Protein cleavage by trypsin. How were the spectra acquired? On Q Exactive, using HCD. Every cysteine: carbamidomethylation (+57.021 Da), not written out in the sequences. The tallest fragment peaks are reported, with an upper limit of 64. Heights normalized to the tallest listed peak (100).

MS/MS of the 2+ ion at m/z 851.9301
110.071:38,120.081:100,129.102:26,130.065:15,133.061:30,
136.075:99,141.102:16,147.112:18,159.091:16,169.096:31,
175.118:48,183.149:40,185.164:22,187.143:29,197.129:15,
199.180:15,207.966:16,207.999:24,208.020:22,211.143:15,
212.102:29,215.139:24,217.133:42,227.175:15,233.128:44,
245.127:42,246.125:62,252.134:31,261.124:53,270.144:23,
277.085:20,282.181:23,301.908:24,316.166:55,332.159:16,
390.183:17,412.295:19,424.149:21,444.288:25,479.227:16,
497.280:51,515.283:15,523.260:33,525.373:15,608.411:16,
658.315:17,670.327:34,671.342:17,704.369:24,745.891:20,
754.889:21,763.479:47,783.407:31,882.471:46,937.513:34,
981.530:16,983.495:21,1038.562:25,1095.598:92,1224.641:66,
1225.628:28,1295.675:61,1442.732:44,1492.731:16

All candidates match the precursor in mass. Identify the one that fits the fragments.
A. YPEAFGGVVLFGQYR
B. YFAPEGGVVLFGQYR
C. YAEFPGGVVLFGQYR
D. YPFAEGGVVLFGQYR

Candidate D.

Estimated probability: 99%
Annotation:
ion	m/z
imm F	120.08
imm Y	136.08
y1	175.12
a2	233.13
b2	261.12
PFA internal	316.17
b3-H2O	390.18
b4	479.23
y4	523.26
y5	670.33
y6	783.41
y7	882.47
y9	1038.56
y10	1095.60
y11	1224.64
y12	1295.68
y13	1442.73